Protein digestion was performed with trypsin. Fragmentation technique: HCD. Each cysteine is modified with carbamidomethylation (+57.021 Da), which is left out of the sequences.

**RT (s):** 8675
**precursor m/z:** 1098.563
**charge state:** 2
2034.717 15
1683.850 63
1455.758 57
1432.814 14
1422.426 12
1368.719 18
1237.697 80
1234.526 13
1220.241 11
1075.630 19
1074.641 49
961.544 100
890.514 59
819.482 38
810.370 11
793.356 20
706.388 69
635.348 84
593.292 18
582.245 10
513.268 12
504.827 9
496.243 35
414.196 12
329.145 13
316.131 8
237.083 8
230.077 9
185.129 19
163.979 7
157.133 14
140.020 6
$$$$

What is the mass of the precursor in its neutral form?
First m/z − 1.00728, then × 2: 2195.111 Da.

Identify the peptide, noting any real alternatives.
LAVDNPMSMYIAALAGGFNLK, 0.99

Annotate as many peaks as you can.
a2+ = 157.133, b2+ = 185.129, internal DN = 230.077, internal PMS = 316.131, internal VDN = 329.145, b5-NH3+ = 496.243, b5+ = 513.268, b6-NH3+ = 593.292, y6+ = 635.348, y7+ = 706.388, b8-H2O+ = 810.370, y8+ = 819.482, y9+ = 890.514, y10+ = 961.544, y11+ = 1074.641, y12+ = 1237.697, y13+ = 1368.719, y14+ = 1455.758, y16+ = 1683.850